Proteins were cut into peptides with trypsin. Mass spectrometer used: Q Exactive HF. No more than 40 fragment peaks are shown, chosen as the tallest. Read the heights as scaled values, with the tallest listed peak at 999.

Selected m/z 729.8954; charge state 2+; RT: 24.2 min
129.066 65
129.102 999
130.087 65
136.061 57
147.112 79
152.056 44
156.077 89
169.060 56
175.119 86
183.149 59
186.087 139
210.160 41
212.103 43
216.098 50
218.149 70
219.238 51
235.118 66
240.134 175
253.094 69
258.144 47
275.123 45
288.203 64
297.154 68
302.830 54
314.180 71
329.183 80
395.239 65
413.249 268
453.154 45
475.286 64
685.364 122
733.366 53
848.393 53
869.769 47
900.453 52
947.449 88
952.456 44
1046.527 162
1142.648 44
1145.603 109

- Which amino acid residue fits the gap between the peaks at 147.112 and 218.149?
  Delta = 71.037; match: alanine (A) (residue mass 71.037).

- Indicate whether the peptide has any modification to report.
  No modifications to list.

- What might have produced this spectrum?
  GQKVVVDEEKEAK - 99%

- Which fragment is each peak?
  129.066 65 ?
129.102 999 y1-H2O
130.087 65 y1-NH3
136.061 57 ?
147.112 79 y1
152.056 44 ?
156.077 89 ?
169.060 56 b2-NH3
175.119 86 ?
183.149 59 ?
186.087 139 b2
210.160 41 ?
212.103 43 ?
216.098 50 ?
218.149 70 y2
219.238 51 ?
235.118 66 ?
240.134 175 ?
253.094 69 ?
258.144 47 ?
275.123 45 ?
288.203 64 ?
297.154 68 b3-NH3
302.830 54 ?
314.180 71 b3
329.183 80 y3-H2O
395.239 65 b4-H2O
413.249 268 b4
453.154 45 ?
475.286 64 y4
685.364 122 ?
733.366 53 y6
848.393 53 y7
869.769 47 ?
900.453 52 ?
947.449 88 ?
952.456 44 ?
1046.527 162 y9
1142.648 44 ?
1145.603 109 y10